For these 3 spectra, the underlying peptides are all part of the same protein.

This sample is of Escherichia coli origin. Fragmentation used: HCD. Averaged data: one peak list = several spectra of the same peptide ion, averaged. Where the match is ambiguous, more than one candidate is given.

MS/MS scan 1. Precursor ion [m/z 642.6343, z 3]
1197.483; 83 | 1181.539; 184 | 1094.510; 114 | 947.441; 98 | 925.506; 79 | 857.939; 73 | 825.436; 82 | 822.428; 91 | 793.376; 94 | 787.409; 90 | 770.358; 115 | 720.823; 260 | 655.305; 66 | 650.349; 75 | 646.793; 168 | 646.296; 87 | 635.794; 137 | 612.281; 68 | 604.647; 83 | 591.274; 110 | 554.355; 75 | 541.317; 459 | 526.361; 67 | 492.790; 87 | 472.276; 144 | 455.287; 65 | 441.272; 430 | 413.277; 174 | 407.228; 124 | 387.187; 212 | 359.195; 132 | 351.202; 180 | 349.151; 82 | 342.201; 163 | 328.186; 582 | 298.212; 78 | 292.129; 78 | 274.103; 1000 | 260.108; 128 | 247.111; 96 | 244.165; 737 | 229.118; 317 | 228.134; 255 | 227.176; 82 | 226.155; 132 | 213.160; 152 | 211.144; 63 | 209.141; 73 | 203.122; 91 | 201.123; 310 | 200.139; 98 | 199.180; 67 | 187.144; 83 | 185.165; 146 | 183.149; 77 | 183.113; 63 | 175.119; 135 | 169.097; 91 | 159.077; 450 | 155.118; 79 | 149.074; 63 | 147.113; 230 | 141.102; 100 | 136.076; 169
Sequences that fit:
* SADLVMQSFC[Carbamidomethyl]HTAAYPK (confidence 0.99)
Peak labels:
136.076  imm Y
147.113  y1
159.077  b2
185.165  internal LV-CO
201.123  internal DL-CO
213.160  internal LV
226.155  y2-H2O
229.118  internal DL
244.165  y2
260.108  internal MQ
274.103  b3
328.186  internal DLV
359.195  a4
387.187  b4
407.228  y3
591.274  y10^2+
646.296  y11-H2O^2+
646.793  y11-NH3^2+
650.349  y6
655.305  y11^2+
720.823  y12^2+
770.358  y13^2+
787.409  y7
947.441  y8
1094.510  y9
1181.539  y10

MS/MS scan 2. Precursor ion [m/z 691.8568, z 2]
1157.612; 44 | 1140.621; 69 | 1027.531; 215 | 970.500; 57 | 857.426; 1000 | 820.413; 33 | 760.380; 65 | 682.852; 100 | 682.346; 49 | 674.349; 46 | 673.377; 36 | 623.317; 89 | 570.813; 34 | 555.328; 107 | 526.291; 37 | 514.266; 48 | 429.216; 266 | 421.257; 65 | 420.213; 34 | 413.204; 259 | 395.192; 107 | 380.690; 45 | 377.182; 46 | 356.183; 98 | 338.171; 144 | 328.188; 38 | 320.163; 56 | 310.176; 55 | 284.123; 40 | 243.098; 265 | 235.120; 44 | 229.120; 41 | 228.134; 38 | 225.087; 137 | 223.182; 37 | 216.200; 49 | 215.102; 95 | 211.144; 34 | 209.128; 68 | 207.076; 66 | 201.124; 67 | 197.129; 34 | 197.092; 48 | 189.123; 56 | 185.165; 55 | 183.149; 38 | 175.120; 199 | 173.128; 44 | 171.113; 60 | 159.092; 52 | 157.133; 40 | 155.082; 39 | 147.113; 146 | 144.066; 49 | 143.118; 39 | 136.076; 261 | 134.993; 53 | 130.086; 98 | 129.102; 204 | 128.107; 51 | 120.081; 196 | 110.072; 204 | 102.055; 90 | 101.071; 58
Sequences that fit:
* [Acetyl]-EALGLPHSDVFR (confidence 0.99)
Peak labels:
102.055  imm E
110.072  imm H
120.081  imm F
143.118  internal LG-CO
144.066  a1
171.113  internal LG
175.120  y1
183.149  internal LP-CO
211.144  internal LP
215.102  a2
225.087  b2-H2O
235.120  internal PH
243.098  b2
328.188  a3
338.171  b3-H2O
356.183  b3
395.192  b4-H2O
413.204  b4
420.213  y7-H2O^2+
421.257  y3
429.216  y7^2+
514.266  y9^2+
526.291  b5
570.813  y10^2+
682.852  prec-H2O^2+
857.426  y7
970.500  y8
1027.531  y9
1140.621  y10

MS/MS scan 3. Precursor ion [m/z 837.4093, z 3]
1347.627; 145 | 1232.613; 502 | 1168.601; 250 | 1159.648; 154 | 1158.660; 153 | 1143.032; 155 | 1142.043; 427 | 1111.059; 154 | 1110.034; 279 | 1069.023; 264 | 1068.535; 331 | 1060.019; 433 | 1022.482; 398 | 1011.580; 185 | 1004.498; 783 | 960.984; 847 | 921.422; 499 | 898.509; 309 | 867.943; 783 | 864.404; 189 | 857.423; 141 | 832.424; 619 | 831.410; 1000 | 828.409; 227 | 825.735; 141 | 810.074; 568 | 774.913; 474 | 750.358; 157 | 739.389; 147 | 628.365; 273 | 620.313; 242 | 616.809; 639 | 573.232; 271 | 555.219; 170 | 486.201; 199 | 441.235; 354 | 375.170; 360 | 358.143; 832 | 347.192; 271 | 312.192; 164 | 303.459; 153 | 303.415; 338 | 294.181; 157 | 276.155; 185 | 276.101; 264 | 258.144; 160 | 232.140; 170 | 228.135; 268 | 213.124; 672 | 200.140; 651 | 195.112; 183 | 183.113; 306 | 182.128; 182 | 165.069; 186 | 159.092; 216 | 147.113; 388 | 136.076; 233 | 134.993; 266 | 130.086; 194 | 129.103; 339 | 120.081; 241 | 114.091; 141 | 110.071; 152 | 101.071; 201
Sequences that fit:
* QVM[Oxidation]QSWADAEW[Trp->Kynurenin]FLNRPALAEK (confidence 0.99)
Peak labels:
101.071  a1
120.081  imm F
129.103  y1-H2O
130.086  y1-NH3
147.113  y1
159.092  imm W
200.140  a2
228.135  b2
258.144  y2-H2O
276.101  internal M[Oxidation]Q
276.155  y2
347.192  y3
358.143  b3-NH3
375.170  b3
486.201  b4-NH3
573.232  b5-NH3
628.365  y6
739.389  y12^2+
774.913  y13^2+
831.410  prec-H2O^3+
832.424  y14^2+
867.943  y15^2+
898.509  y8
960.984  y16^2+
1004.498  y17^2+
1060.019  y18-NH3^2+
1068.535  y18^2+
1069.023  y18^2+ isotope
1110.034  y19-CH4SO^2+
1142.043  y19^2+
1158.660  y10
1159.648  y10 isotope

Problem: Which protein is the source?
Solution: Aconitate hydratase B (acnB, P36683).

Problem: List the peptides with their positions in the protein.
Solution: QVMQSWADAEWFLNRPALAEK (145-165), EALGLPHSDVFR (359-370), SADLVMQSFCHTAAYPK (434-450).

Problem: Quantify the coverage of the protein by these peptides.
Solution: 50 of 865 residues, which is 6%.